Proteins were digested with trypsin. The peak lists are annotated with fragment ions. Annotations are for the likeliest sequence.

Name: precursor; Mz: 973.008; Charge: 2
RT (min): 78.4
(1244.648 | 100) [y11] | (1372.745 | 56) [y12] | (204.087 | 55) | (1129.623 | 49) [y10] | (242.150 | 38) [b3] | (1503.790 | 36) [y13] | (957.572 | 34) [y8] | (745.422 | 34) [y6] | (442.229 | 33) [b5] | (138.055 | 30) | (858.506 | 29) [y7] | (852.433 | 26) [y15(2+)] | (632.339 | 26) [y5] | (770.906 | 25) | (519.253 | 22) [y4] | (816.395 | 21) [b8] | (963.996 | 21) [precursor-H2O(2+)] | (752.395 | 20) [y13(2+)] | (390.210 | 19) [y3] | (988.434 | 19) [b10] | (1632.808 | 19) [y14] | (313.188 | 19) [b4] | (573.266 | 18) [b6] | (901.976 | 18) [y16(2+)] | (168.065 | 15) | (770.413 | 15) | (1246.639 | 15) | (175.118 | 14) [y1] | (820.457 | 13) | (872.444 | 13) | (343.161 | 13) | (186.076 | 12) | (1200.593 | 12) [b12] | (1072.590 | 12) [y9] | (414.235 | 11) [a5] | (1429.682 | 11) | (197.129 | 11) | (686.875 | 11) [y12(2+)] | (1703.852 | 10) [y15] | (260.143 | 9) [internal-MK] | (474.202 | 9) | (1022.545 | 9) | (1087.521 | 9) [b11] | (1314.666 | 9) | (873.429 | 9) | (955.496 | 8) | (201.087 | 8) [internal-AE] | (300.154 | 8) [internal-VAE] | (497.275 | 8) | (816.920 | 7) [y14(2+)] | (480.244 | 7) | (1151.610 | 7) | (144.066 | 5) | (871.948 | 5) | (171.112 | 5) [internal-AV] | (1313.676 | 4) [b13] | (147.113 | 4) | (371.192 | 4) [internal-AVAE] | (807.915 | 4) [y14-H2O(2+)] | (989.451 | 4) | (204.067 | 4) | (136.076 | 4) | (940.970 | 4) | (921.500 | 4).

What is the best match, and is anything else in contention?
{"AAVAEMKDGDVILLENTR": "99%"}

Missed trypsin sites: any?
The enzyme failed to cut after K7, giving a count of 1.

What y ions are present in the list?
y1, y3, y4, y5, y6, y7, y8, y9, y10, y11, y12, y13, y14, y15 and y16.

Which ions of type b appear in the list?
b3, b4, b5, b6, b8, b10, b11, b12 and b13.